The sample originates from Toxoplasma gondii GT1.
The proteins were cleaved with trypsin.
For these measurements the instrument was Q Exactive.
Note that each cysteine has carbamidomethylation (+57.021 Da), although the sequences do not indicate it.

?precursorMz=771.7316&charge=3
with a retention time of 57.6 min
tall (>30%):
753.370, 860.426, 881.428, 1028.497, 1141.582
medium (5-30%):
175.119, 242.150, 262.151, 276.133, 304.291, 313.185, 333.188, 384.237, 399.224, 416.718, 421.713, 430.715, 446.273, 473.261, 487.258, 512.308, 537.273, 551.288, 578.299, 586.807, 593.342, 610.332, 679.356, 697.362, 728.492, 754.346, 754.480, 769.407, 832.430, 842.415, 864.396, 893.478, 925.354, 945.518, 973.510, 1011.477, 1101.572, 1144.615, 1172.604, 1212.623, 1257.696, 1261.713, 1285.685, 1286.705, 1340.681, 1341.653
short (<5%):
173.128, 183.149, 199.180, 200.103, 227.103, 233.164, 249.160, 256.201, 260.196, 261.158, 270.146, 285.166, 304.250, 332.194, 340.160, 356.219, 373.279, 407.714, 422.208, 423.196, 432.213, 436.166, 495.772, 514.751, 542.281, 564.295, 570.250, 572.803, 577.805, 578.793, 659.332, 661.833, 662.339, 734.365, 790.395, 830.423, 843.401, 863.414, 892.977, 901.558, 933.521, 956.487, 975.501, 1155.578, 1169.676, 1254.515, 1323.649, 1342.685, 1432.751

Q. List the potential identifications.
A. QRVPESYLQAIFQCFLASR (99%)

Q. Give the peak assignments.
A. 1028.497 y8; 860.426 b7; 753.370 y6; 881.428 y7; 1141.582 y9; 1172.604 b10; 1212.623 y10; 586.807 b10^2+; 973.510 b8; 551.288 b9^2+; 593.342 y5; 333.188 y3; 487.258 b8^2+; 697.362 b6; 1340.681 y11; 1285.685 b11; 1144.615 a10; 262.151 y2; 446.273 y4; 242.150 internal LQ; 1101.572 b9; 1257.696 a11; 430.715 b7^2+; 945.518 a8; 864.396 y7-NH3; 175.119 y1; 610.332 b5; 832.430 a7; 276.133 internal FQ; 421.713 b7-H2O^2+; 578.299 b10-NH3^2+; 679.356 b6-H2O; 384.237 b3; 1011.477 y8-NH3; 313.185 internal LQA; 842.415 b7-H2O; 1323.649 y11-NH3; 843.401 b7-NH3; 432.213 y7-H2O^2+; 1155.578 b10-NH3; 227.103 internal PE; 542.281 b9-H2O^2+; 577.805 b10-H2O^2+; 436.166 internal FQC; 662.339 y11-H2O^2+ 13C; 285.166 b2; 661.833 y11-H2O^2+; 1432.751 b12; 233.164 internal IF-CO; 863.414 y7-H2O; 514.751 y8^2+; 956.487 b8-NH3; 200.103 internal QA; 422.208 b7-NH3^2+; 261.158 internal IF

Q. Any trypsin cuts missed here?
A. 1: after R2.

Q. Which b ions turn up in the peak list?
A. b2, b3, b5, b6, b7, b8, b9, b10, b11 and b12.

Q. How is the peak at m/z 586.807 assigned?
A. The peak at m/z 586.807 is b10^2+: the first 10 residues (QRVPESYLQA), charge 2+.